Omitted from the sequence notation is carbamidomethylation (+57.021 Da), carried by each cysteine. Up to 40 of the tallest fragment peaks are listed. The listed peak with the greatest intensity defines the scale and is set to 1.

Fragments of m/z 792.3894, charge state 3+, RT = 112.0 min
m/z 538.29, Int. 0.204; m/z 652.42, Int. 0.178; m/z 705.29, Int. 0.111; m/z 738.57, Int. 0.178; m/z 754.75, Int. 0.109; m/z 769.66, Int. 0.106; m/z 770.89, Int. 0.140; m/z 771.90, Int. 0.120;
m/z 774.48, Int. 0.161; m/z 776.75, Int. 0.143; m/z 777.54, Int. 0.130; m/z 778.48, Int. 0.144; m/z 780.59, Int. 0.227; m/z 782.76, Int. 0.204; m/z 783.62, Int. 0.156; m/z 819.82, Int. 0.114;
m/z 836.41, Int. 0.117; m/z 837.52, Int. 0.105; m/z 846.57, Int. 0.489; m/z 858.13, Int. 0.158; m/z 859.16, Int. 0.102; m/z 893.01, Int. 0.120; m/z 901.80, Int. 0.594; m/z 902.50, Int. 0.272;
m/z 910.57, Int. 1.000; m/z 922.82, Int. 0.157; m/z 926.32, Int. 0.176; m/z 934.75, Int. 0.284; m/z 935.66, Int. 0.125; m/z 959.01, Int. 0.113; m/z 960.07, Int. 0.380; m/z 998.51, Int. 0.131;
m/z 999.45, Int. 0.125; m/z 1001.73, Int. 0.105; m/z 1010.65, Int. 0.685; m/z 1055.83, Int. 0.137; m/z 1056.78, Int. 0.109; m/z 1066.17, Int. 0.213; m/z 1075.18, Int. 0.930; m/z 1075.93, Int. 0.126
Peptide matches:
1. LLETVQDTGNYLQN[+0.9840]GLHEMAK, 0.50
2. LLETVQDTGN[+0.9840]YLQNGLHEMAK, 0.30
3. LLETVQDTGNYLQ[+0.9840]NGLHEMAK, 0.05
Source protein: (S)-3-amino-2-methylpropionate transaminase (CGI_10025808, K1QXS3)
Location: 346-366
Peak annotations under the best match: 538.29 b5-H2O, 738.57 y13++ or b13++, 846.57 y15++, 910.57 y16++, 960.07 y17++, 1010.65 y18++, 1075.18 y19++

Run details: Sample: Magallana gigas. The sample: material: gill mitochondria; extract: phosphoprotein-enriched mitochondrial proteins. Peptides were generated by digestion with trypsin. Fragmentation used: CID. Expect fragment mass errors of up to 0.5 m/z.